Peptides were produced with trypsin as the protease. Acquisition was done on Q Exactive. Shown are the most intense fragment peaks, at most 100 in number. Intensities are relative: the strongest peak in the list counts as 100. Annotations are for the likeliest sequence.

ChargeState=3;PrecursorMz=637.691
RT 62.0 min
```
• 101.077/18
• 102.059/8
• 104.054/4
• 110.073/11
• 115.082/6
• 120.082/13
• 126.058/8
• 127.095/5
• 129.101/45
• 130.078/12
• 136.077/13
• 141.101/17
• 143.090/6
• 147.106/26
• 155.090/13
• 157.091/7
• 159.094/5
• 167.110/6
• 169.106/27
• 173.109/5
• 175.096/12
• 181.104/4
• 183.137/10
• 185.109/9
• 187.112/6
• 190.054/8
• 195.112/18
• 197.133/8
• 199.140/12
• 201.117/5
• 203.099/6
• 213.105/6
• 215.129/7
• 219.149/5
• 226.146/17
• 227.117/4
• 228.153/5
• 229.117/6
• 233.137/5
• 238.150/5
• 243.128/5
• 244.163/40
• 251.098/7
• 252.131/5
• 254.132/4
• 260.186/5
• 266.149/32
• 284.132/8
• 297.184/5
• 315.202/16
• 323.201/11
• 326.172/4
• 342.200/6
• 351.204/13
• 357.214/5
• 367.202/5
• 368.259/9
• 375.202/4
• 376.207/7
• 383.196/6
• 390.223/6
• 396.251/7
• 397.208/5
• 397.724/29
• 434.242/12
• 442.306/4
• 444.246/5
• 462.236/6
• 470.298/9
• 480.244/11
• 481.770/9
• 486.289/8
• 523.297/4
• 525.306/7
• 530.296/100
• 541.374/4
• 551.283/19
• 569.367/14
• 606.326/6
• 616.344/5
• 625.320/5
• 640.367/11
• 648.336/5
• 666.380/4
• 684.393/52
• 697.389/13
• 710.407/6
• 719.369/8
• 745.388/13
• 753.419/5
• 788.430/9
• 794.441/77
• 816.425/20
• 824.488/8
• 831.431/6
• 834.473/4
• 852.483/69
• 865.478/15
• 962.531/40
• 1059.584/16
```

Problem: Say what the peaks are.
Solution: 244.163 = y(2) +PK, 315.202 = y(3) +A, 444.246 = y(4) +E, 640.367 = y(6) +PV, 697.389 = y(7) +G, 794.441 = y(8) +P, 397.724 = y(8)++, 865.478 = y(9) +A, 962.531 = y(10) +P, 481.770 = y(10)++, 1059.584 = y(11) +P, 530.296 = y(11)++, 357.214 = b(3) +KVE, 470.298 = b(4) +I, 569.367 = b(5) +V, 684.393 = b(6) +D, 852.483 = b(8) +PA, 525.306 = y(5)-H2O, 666.380 = b(6)-H2O, 834.473 = b(8)-H2O, 442.306 = a(4), 541.374 = a(5), 824.488 = a(8), 195.112 = internal PP, 229.117 = internal VE, 266.149 = internal PAP, 326.172 = internal PVE, 342.200 = internal VEI, 351.204 = internal PGPV, 383.196 = internal VDPA, 397.208 = internal PVEA, 434.242 = internal PAPPA, 480.244 = internal PGPVE, 551.283 = internal PGPVEA

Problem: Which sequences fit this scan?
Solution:
1) KVEIVDPAPPAPGPVEAPK (99%)

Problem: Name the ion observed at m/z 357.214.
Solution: The peak at m/z 357.214 is assigned to b(3), which represents the first 3 residues (KVE), charge 1+.

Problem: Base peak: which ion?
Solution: m/z 530.296 is assigned as y(11)++, that is, the last 11 residues (PPAPGPVEAPK), charge 2+.

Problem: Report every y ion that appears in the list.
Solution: y2, y3, y4, y6, y7, y8, y9, y10 and y11.